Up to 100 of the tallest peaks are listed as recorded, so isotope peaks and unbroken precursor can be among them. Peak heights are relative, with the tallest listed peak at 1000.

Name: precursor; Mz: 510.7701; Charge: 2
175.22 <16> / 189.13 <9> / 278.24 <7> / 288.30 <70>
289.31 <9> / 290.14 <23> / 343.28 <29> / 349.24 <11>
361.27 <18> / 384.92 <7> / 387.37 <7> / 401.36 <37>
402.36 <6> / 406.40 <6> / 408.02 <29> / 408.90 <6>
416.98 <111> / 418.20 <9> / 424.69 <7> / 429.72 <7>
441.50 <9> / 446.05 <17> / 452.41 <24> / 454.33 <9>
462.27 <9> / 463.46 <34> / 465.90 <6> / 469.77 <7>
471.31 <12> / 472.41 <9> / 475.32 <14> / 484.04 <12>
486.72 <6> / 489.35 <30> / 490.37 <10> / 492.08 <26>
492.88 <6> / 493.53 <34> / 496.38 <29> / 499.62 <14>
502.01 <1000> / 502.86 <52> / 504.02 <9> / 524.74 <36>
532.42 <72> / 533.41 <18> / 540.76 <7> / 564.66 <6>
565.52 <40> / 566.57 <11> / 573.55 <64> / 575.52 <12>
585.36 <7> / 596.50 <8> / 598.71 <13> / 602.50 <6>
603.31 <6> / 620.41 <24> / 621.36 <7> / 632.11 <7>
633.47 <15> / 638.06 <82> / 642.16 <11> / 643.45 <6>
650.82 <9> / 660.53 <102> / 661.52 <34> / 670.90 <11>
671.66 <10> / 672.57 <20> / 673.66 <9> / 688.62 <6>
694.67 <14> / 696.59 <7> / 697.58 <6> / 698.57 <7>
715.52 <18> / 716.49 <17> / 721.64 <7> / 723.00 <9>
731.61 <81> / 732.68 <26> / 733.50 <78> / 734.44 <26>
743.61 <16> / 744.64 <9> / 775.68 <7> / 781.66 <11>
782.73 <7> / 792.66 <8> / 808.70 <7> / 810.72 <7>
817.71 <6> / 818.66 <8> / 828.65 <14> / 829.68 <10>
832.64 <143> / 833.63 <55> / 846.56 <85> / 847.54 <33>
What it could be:
* GMTAQMLLR (confidence 99%)
Calculated monoisotopic mass: 1019.5256 Da
Precursor mass error: +0.0 ppm
Backbone bonds with an ion: 7 of 8
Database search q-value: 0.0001
Matched peaks: 288.30 [y2+], 401.36 [y3+], 532.42 [y4+], 660.53 [y5+], 731.61 [y6+], 832.64 [y7+], 416.98 [y7++], 290.14 [b3+], 489.35 [b5+], 620.41 [b6+], 733.50 [b7+], 846.56 [b8+], 343.28 [b4-H2O+], 502.01 [p-H2O++], 402.36 [y3+ 13C], 490.37 [b5+ 13C], 533.41 [y4+ 13C], 621.36 [b6+ 13C], 661.52 [y5+ 13C], 732.68 [y6+ 13C], 734.44 [b7+ 13C], 833.63 [y7+ 13C], 847.54 [b8+ 13C]

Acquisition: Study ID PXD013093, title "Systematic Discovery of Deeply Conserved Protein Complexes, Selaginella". This one is from Selaginella moellendorffii. Experimental condition: run type: fraction series; material: green tissue; extract: native protein extract, size exclusion chromatography; fraction: SEC fraction 26. Enzyme used for proteolysis: trypsin. The spectra were recorded on Orbitrap Fusion Lumos. Expect fragment mass errors of up to 0.5 m/z.